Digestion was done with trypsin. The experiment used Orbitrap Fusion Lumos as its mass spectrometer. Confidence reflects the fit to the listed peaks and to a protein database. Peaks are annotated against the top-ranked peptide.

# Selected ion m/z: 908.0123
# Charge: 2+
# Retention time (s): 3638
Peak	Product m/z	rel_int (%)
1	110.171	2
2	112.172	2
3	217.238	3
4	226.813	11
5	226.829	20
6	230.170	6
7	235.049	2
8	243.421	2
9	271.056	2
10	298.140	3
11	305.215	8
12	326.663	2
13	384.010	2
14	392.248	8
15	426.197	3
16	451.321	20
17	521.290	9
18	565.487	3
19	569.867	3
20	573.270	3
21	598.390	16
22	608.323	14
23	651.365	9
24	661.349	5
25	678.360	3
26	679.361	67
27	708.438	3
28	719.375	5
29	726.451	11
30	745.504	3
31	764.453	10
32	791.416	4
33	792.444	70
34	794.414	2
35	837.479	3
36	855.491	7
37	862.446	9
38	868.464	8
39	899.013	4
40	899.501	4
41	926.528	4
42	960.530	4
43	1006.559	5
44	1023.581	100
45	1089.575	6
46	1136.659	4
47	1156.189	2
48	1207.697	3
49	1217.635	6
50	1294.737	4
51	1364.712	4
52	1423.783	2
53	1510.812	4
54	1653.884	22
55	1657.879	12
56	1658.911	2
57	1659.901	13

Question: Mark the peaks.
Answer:
- y1, 451.321
- y2, 598.390
- y3, 726.451
- y4, 855.491
- y5, 926.528
- y6, 1023.581
- y7, 1136.659
- y8, 1207.697
- y9, 1294.737
- y10, 1423.783
- b1, 392.248
- b2, 521.290
- b3, 608.323
- b4, 679.361
- b5, 792.444
- b7, 960.530
- b8, 1089.575
- b9, 1217.635
- b10, 1364.712
- y3-18, 708.438
- y4-18, 837.479
- y6-17, 1006.559
- b4-18, 661.349
- a4, 651.365
- a5, 764.453
- p-18^2, 899.013
- p-17^2, 899.501
- int(PAE), 298.140
- int(PAEQ), 426.197
- int(PAEQF), 573.270
- intact tag, 305.215

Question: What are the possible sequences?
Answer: [+304.2071]-SESAIPAEQFK[+304.2071]
Probability: 99%
Lower-ranked matches: none